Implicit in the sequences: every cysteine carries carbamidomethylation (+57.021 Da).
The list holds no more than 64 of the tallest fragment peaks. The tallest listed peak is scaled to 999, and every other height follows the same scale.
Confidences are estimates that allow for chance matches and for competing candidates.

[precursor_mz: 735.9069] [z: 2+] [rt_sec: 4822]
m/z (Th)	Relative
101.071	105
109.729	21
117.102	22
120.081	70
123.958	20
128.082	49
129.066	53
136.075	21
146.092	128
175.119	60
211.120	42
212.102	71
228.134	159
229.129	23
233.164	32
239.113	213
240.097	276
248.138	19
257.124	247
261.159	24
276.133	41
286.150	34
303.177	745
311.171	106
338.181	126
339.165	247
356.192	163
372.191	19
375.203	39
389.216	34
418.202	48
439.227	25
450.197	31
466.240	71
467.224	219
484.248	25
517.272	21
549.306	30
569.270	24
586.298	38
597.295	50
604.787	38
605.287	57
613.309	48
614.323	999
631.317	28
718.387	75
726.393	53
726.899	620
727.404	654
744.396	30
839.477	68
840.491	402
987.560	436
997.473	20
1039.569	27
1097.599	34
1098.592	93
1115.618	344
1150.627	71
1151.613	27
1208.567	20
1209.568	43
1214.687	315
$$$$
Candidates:
1. QQVQFLLPVDQR (99%)
Mods: none
Theoretical neutral mass: 1469.7991 Da
Precursor mass error: +0.1 ppm
Explained intensity: 89%
Backbone bonds with an ion: 10 of 11
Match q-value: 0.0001
From protein: SAP domain-containing protein (Mp_7g12330, A0AAF6BYR2)
Protein positions: 115-126
Protein's organism: Marchantia polymorpha
Neutral mass: 1469.799 Da
Ions assigned: 175.119: y(1)+ | 303.177: y(2)+ | 418.202: y(3)+ | 517.272: y(4)+ | 614.323: y(5)+ | 727.404: y(6)+ | 840.491: y(7)+ | 987.560: y(8)+ | 1115.618: y(9)+ | 1214.687: y(10)+ | 257.124: b(2)+ | 356.192: b(3)+ | 484.248: b(4)+ | 631.317: b(5)+ | 744.396: b(6)+ | 286.150: y(2)-NH3+ | 597.295: y(5)-NH3+ | 1097.599: y(9)-H2O+ | 1098.592: y(9)-NH3+ | 549.306: y(9)-H2O++ | 239.113: b(2)-H2O+ | 240.097: b(2)-NH3+ | 338.181: b(3)-H2O+ | 339.165: b(3)-NH3+ | 466.240: b(4)-H2O+ | 467.224: b(4)-NH3+ | 613.309: b(5)-H2O+ | 726.393: b(6)-H2O+ | 839.477: b(7)-H2O+ | 1150.627: b(10)-H2O+ | 1151.613: b(10)-NH3+ | 101.071: a(1)+ | 229.129: a(2)+ | 726.899: precursor-H2O++ | 228.134: QV internal | 233.164: FL-CO internal | 248.138: QF-CO internal | 261.159: FL internal | 276.133: QF internal | 375.203: VQF internal | 389.216: QFL internal | 120.081: imm. F

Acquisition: The biological source of the sample is Marchantia polymorpha. Experimental condition: run type: fraction series; material: thallus with rhizoids; pooled conditions: Tak-1, Tak-2, Mpfer-1, Mpmri-1; extract: strong cation exchange fractionation; fraction: SCX fraction 6. Peptides were produced with trypsin as the protease. Instrument = Q Exactive Plus; fragmentation = HCD.